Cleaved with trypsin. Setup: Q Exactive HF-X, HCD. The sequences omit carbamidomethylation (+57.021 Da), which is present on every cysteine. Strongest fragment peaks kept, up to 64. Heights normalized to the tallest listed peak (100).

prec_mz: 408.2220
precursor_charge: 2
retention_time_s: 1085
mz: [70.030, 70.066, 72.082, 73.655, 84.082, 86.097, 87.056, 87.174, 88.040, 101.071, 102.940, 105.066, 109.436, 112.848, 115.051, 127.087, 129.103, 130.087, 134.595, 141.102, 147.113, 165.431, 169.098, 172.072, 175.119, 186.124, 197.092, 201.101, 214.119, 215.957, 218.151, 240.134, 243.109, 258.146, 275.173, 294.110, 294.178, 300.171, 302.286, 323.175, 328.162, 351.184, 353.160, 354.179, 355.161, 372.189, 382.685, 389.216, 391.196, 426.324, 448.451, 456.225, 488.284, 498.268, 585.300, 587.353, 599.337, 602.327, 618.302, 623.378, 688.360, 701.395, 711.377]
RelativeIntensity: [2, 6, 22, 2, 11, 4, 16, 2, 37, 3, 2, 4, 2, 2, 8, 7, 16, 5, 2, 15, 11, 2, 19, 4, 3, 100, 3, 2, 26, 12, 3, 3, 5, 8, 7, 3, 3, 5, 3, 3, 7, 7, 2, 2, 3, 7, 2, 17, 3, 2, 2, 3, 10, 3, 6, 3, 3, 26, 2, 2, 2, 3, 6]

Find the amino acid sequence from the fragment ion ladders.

The precursor's neutral mass is 814.429 Da, given m/z 408.2220 and charge 2+.

The y series goes from the C-terminus, and its starting value is water plus a proton (19.018):
y1 147.113: +128.095 = K
y2 275.173: +128.060 = Q
y3 389.216: +114.043 = N
y4 488.284: +99.068 = V
y5 602.327: +114.043 = N
y6 701.395: +99.068 = V
Intact peptide (MH+) less the final y ion: 114.04 = N

b ions in order from the N-terminus, measured from a proton (1.007):
b2 214.119: +213.112 = maybe G + R, or N + V; order not shown
b3 328.162: +114.043 = N

With a calculated mass of 814.430 Da, NVNVNQK is the matched peptide.

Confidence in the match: 99%
Marked peaks: y1 = 147.11, y2 = 275.17, y3 = 389.22, y4 = 488.28, y5 = 602.33, y6 = 701.40, b2 = 214.12, b3 = 328.16, y1-H2O = 129.10, y1-NH3 = 130.09, y2-NH3 = 258.15, y3-NH3 = 372.19, y5-NH3 = 585.30, b2-NH3 = 197.09, a1 = 87.06, a2 = 186.12, a3 = 300.17, internal NQ = 243.11, internal NVNQ = 456.23, imm V = 72.08, imm K-NH3 = 84.08, imm Q = 101.07